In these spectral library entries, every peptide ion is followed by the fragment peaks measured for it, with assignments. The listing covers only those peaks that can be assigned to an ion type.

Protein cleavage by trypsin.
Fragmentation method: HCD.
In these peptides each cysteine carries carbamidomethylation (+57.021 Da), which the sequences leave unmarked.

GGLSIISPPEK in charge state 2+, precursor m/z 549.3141
84.045 = 50 immonium E-H2O,
84.081 = 375 immonium K-NH3,
86.097 = 1000 immonium L/I,
87.056 = 52 a2,
102.055 = 32 immonium E,
115.050 = 26 b2,
129.102 = 176 y1-H2O,
130.086 = 72 y1-NH3,
147.113 = 98 y1,
228.134 = 40 b3,
258.145 = 31 y2-H2O,
297.156 = 64 b4-H2O,
315.165 = 27 b4,
324.155 = 30 internal PPE,
373.208 = 108 y3,
470.261 = 214 y4,
557.294 = 50 y5
How sure: 99%

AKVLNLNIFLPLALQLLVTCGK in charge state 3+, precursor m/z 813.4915
183.113 = 239 b2-NH3,
186.123 = 271 y2-H2O,
187.107 = 236 y2-NH3,
200.139 = 529 b2,
204.134 = 825 y2,
282.181 = 976 b3-NH3,
313.187 = 254 internal ALQ,
327.202 = 155 internal VLN,
341.218 = 159 internal LNL,
342.176 = 137 internal NLN,
355.233 = 381 internal LQL,
364.164 = 890 y3,
395.266 = 216 b4-NH3,
412.292 = 176 b4,
426.269 = 132 internal LALQ,
465.212 = 1000 y4,
523.323 = 223 internal PLALQ,
564.278 = 452 y5,
639.416 = 149 b6,
677.363 = 324 y6,
790.450 = 160 y7,
866.551 = 212 b8,
1013.611 = 136 b9,
1126.698 = 128 b10
How sure: 99%

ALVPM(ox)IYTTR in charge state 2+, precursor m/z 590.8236
86.097 = 1000 immonium L/I,
136.076 = 629 immonium Y,
157.133 = 363 a2,
158.092 = 66 y1-NH3,
175.119 = 261 y1,
185.128 = 482 b2,
417.231 = 92 y7-CH4SO++,
449.230 = 91 y7++,
540.275 = 71 y4,
653.362 = 113 y5,
736.394 = 84 y6-CH4SO,
800.386 = 47 y6,
833.449 = 321 y7-CH4SO
How sure: 99%

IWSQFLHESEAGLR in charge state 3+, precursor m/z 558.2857
84.045 = 127 immonium E-H2O,
86.097 = 1000 immonium L/I,
101.071 = 70 immonium Q,
102.055 = 88 immonium E,
110.072 = 270 immonium H,
112.087 = 24 immonium R-NH3,
120.081 = 178 immonium F,
158.094 = 34 y1-NH3,
159.092 = 194 immonium W,
175.119 = 126 y1,
216.098 = 215 internal SQ,
239.114 = 19 internal HE-CO,
251.151 = 29 internal LH,
267.109 = 48 internal HE,
272.176 = 65 a2,
328.199 = 18 y3-NH3,
345.223 = 19 y3,
363.167 = 50 internal SQF,
416.262 = 57 y4,
449.723 = 49 y8++,
632.338 = 83 y6,
743.366 = 24 y7-H2O,
761.379 = 94 y7,
898.438 = 96 y8,
1011.522 = 33 y9,
1158.594 = 26 y10
How sure: 98%